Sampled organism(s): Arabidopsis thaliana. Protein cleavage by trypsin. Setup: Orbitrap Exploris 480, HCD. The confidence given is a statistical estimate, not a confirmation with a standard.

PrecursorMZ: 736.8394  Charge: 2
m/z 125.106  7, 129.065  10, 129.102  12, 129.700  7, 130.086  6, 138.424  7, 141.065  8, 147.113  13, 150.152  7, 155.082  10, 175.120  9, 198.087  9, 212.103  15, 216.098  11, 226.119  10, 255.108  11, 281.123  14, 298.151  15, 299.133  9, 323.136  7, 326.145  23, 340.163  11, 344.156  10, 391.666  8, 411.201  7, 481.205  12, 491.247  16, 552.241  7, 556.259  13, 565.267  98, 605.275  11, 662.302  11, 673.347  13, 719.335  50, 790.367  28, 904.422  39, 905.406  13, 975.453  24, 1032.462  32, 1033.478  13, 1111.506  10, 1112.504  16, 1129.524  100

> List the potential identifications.
AGTNPGANAGGNGGTEK
Reliability: near certain, 99%

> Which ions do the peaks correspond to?
  147.11 y_1
  491.25 y_5
  662.30 y_7
  719.34 y_8
  790.37 y_9
  904.42 y_10
  975.45 y_11
  1032.46 y_12
  1129.52 y_13
  565.27 y_13^2+
  129.07 b_2
  344.16 b_4
  129.10 y_1-18
  130.09 y_1-17
  1111.51 y_13-18
  1112.50 y_13-17
  556.26 y_13-18^2+
  212.10 b_3-18
  326.15 b_4-18
  481.21 b_6-17
  552.24 b_7-17
  155.08 internal PG
  198.09 internal TN-18
  216.10 internal TN
  226.12 internal PGA
  340.16 internal NPGA
  411.20 internal PGANA

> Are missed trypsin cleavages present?
It has none.

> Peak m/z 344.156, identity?
That peak, m/z 344.156, is b_4: the first 4 residues (AGTN), charge 1+.

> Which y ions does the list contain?
y1, y5, y7, y8, y9, y10, y11, y12 and y13.